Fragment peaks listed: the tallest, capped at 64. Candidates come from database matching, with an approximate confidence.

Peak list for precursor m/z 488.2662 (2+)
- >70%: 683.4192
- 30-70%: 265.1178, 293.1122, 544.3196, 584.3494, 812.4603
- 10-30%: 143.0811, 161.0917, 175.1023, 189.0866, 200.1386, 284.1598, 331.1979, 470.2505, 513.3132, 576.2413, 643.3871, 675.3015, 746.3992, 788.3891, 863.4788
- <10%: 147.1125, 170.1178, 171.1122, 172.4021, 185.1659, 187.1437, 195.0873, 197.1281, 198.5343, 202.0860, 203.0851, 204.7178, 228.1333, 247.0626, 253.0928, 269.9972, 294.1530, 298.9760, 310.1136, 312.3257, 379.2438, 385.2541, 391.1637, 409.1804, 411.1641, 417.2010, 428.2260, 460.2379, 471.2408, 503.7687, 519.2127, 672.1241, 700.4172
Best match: YEVAQLPR
Confidence: secure, 99%
Lower-ranked matches: -
PTMs: none
Backbone bonds with an ion: 5 of 7
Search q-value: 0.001
Precursor neutral mass: 974.518 Da
Order not fixed by the main ion series: L6-R8
Fragment matches: 171.1122 [internal VA] | 265.1178 [a2] | 293.1122 [b2] | 385.2541 [y3] | 513.3132 [y4] | 584.3494 [y5] | 683.4192 [y6] | 812.4603 [y7]

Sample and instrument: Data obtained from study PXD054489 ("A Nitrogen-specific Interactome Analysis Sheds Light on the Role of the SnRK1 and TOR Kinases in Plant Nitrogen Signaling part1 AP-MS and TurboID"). The biological material was derived from Arabidopsis thaliana. Experimental condition: strain: PSB-D cell culture; material: cell suspension culture cells. Protease: trypsin. Which instrument? Q Exactive.